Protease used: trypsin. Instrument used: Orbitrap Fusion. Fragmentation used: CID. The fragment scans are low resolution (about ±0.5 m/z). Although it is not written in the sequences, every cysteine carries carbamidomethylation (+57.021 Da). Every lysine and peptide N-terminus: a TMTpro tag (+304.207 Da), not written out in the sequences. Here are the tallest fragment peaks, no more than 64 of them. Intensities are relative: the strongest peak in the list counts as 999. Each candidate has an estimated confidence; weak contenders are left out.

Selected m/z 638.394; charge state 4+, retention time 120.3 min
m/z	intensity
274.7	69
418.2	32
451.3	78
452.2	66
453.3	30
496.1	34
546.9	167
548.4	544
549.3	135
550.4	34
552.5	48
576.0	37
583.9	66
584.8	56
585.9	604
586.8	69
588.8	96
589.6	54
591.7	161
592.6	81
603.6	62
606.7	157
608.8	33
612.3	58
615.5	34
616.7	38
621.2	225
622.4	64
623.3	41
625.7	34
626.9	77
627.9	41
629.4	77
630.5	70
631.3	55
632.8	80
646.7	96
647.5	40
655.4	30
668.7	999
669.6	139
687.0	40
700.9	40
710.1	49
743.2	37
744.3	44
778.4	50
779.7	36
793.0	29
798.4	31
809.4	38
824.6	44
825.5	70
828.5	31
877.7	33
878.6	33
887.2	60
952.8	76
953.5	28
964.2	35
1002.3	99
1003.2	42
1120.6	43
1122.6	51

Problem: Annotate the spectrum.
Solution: 451.3 is y1, 778.4 is y4, 877.7 is y5, 668.7 is y13³⁺, 588.8 is b5²⁺, 687.0 is b7²⁺, 887.2 is b11²⁺, 548.4 is y2 or b2, 1002.3 is y13²⁺ or b13²⁺

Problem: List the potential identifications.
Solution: QDVPKPVLTSVMVPK
Confidence: 99%

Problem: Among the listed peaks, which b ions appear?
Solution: b5, b7 and b11.

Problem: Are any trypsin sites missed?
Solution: Missed sites: 0.

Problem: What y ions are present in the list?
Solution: y1, y4, y5 and y13.

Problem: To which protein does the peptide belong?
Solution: Death-inducer obliterator 1 (DIDO1, Q9BTC0), residues 996 to 1010.